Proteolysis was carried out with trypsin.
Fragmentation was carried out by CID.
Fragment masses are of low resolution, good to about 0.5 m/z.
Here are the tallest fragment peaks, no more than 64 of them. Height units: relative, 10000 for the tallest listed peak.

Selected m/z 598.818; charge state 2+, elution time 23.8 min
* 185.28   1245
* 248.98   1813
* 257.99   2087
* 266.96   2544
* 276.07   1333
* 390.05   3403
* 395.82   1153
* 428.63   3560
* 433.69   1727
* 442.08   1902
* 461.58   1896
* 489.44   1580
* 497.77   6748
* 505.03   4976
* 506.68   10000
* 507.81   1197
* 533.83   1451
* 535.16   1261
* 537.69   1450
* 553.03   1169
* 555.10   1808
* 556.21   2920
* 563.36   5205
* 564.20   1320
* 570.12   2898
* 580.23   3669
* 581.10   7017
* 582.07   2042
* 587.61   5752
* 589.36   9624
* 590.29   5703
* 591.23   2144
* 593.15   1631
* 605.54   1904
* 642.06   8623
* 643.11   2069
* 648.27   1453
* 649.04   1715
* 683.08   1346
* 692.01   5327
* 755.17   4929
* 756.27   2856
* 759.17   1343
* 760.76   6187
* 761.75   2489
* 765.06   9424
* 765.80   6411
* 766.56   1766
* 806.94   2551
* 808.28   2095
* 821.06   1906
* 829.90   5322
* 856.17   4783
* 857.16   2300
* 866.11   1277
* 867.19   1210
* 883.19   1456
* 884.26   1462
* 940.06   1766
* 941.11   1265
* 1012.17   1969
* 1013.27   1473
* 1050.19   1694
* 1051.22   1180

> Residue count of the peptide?
Residue count: 11.

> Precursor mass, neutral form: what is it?
In daltons, 1195.621, from (m/z − 1.00728) × 2.

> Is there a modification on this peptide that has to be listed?
Modifications to report: none.

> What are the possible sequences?
1. ALEQLHDATAK	very strong

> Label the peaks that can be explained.
506.68: y(9) 2+ | 589.36: prec-H2O 2+ | 642.06: y(6) | 563.36: y(10) 2+ | 505.03: y(5) | 755.17: y(7) | 390.05: y(4) | 756.27: y(7) isotope | 643.11: y(6) isotope | 1012.17: y(9) | 442.08: b(4) or y(8) 2+ | 555.10: b(5) | 1050.19: b(10) | 1013.27: y(9) isotope | 883.19: y(8) | 1051.22: b(10) isotope

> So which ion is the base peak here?
The identity of the m/z 506.68 peak is y(9) 2+: the last 9 residues (EQLHDATAK), charge 2+.